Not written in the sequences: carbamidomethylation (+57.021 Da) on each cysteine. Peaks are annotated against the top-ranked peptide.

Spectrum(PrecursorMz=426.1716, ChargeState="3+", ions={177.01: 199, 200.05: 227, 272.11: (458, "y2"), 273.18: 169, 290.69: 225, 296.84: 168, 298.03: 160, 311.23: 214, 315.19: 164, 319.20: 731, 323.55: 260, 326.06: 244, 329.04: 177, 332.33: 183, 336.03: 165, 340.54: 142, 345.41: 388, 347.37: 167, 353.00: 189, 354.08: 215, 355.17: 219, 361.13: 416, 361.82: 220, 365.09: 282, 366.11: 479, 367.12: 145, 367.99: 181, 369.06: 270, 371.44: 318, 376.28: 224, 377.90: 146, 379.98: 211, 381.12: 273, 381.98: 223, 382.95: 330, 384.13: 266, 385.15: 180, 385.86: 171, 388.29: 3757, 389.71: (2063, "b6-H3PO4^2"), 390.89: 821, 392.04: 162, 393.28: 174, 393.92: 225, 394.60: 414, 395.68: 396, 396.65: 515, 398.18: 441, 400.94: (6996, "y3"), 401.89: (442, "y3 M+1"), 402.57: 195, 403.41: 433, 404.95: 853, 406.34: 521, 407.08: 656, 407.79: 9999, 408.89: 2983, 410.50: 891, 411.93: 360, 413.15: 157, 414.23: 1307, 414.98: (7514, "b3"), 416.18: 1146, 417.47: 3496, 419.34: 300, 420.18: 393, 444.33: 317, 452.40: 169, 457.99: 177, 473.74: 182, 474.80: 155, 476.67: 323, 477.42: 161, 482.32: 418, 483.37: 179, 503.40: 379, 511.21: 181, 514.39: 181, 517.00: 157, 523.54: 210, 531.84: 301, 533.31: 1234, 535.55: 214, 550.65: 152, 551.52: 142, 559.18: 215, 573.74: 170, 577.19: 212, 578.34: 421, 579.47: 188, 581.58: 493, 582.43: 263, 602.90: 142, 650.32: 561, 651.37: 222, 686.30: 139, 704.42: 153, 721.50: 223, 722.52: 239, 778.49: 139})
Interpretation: DWLS[Phospho]T[Phospho]LEPR [90%]
Modified residues: phosphorylation on S4 and phosphorylation on T5 | Molecular formula: C50H79N13O22P2 | Theoretical neutral mass: 1275.4938 Da | Precursor error: -0.6 ppm | Intensity explained: 26% | Bond coverage: 3 of 8 | Protein: Vacuolar protein sorting-associated protein 51 homolog (Vps51, Q3UVL4) | Precursor neutral mass: 1275.493 Da | Stretches of unproven order: D1-L3, S4-L6, P8-R9

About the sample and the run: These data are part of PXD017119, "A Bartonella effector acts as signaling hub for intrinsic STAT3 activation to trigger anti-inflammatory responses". The specimen is from Mus musculus. Mouse dendritic-like JAWS II cells were induced to express GFP-fused Bartonella henselae effector BepD constructs. Phosphoproteomics was used to identify signaling changes, including STAT3 stimulation. The spectra were recorded on LTQ Orbitrap Elite. MS2 resolution: low (0.5 m/z tolerance).